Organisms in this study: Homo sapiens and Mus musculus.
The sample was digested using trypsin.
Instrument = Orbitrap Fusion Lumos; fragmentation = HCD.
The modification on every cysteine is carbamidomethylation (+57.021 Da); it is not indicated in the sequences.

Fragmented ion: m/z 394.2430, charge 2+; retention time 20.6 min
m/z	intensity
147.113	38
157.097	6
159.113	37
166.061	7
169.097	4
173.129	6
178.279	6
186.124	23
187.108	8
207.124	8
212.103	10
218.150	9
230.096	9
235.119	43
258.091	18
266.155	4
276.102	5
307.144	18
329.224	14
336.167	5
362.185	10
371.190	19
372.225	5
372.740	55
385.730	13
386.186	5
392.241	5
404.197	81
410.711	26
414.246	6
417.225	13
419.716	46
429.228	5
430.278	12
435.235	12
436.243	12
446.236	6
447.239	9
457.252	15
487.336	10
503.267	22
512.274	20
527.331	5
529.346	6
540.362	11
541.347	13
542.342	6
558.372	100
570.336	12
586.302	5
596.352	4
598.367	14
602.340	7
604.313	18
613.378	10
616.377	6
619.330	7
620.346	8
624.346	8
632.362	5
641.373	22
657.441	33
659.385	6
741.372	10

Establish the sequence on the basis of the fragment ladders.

Precursor (2+) at m/z 394.2430: neutral mass 786.471 Da.

Reading from the C-terminal end, the y series starts at water plus a proton (19.018):
y1 147.113: +128.095 = K
y2 218.150: +71.037 = A
y4 487.336: +269.186 = a gap that could be L/I + R
y5 558.372: +71.036 = A
y6 657.441: +99.069 = V
Last y ion to whole peptide (MH+): 130.04 = S with the terminal +43.01

Start at 1.007 (a proton) and follow the b series from the N-terminus:
b 457.252: +456.245 = a gap of unknown composition
b 570.336: +113.084 = L/I
b 641.373: +71.037 = A
Spacing between the final b ion and MH+ minus water: 128.10 = K

From b 457.252, y 487.336 and the neutral mass: 156.10 = R

Record: peptide [Carbamyl]-SVARIAK, matched; mass 786.471 Da, calculated. Caveat: nothing in these steps tells L from I.

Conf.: good, 85%
Assignments: {"147.113": "y1", "218.150": "y2", "487.336": "y4", "558.372": "y5", "657.441": "y6", "329.224": "y6++", "457.252": "b4", "570.336": "b5", "641.373": "b6", "541.347": "y5-NH3", "212.103": "b2-H2O", "624.346": "b6-NH3", "542.342": "a5", "613.378": "a6", "385.730": "precursor-NH3++"}